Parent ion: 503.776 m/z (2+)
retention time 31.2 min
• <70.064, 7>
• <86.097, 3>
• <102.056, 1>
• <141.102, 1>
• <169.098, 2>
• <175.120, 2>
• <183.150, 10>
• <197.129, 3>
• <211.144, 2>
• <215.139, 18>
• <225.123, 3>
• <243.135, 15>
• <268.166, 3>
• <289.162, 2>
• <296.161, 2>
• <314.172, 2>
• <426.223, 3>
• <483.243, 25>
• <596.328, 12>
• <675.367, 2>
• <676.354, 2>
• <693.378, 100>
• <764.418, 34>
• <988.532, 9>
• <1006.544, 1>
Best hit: ELAPIGHNR (confidence 0.99)
Molecular formula: C43H71N15O13
Theoretical neutral mass: 1005.5356 Da
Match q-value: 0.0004
Protein: L-dopachrome tautomerase (DCT, P40126)
Protein positions: 420-428
Taxon: Homo sapiens
Observed mass: 1005.537 Da
What each peak is: 175.120 [y1], 289.162 [y2], 426.223 [y3], 483.243 [y4], 596.328 [y5], 693.378 [y6], 764.418 [y7], 243.135 [b2], 314.172 [b3], 676.354 [y6-NH3], 225.123 [b2-H2O], 296.161 [b3-H2O], 102.056 [a1], 215.139 [a2], 1006.544 [prec], 141.102 [int(AP-CO)], 169.098 [int(AP)], 183.150 [int(PI-CO)], 211.144 [int(PI)], 268.166 [int(PIG)], 70.064 [Imm-P], 86.097 [Imm-L/I]

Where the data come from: The sample under study is from Homo sapiens. The sample: extract: MHC class I immunoprecipitated peptides. A protease was not used on the sample before the peptides were measured. Data were collected on orbitrap.